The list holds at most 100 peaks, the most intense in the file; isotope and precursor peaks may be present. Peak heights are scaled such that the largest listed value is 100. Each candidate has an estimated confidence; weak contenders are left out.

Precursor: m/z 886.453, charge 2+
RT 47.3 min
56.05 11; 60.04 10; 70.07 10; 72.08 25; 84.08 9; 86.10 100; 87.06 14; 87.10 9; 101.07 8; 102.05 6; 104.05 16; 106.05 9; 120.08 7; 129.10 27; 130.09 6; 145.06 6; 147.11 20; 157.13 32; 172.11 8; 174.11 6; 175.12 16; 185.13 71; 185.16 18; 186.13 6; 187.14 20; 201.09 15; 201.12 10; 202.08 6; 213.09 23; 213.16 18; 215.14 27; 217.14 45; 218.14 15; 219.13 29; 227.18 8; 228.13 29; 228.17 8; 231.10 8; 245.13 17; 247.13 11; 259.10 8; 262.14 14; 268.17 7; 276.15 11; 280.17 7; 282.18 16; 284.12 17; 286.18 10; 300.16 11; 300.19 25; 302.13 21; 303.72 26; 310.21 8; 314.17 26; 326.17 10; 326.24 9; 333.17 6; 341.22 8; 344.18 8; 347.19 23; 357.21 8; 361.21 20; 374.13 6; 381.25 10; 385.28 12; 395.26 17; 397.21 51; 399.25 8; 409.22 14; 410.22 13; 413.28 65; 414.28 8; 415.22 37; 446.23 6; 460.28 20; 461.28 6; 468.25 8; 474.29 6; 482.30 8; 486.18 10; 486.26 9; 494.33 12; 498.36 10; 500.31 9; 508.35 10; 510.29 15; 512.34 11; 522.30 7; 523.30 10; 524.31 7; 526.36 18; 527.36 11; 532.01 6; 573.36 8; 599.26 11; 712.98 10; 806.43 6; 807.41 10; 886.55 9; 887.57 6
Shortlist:
* LAETLADPDSGEIIAEK | 0.99
Theoretical neutral mass: 1770.8887 Da
Bonds covered: 8 of 16
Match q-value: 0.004
Measured neutral mass: 1770.891 Da
Residues the ladder does not order: L1-A2, L5-E12
Annotation:
imm. S: 60.04
imm. P: 70.07
imm. K-NH3: 84.08
imm. L/I: 86.10
imm. L/I iso1: 87.10
imm. E: 102.05
y1-H2O: 129.10
y1-NH3: 130.09
y1: 147.11
a2: 157.13
b2: 185.13
b2 iso1: 186.13
y2: 276.15
internal ADP: 284.12
a3: 286.18
internal LAD: 300.16
internal AET: 302.13
b3: 314.17
internal ETL-H2O: 326.17
internal ETL: 344.18
y3: 347.19
b4-H2O: 397.21
b4: 415.22
y4: 460.28
y4 iso1: 461.28
internal PDSGE: 486.18
b5-H2O: 510.29
y5: 573.36
internal PDSGEI: 599.26

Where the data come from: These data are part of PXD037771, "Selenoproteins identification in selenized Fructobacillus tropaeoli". The sample originates from Fructobacillus tropaeoli. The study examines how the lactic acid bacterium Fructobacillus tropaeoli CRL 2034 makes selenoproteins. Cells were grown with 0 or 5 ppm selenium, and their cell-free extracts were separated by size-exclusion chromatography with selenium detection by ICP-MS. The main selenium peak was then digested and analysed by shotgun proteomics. Sample details: strain: CRL 2034; material: cell-free extract; medium: MRSf; time: 24 h growth; extract: size-exclusion chromatography selenium peak fraction, trypsin digest. Digestion was done with trypsin. Run on Q Exactive HF, fragmented with HCD.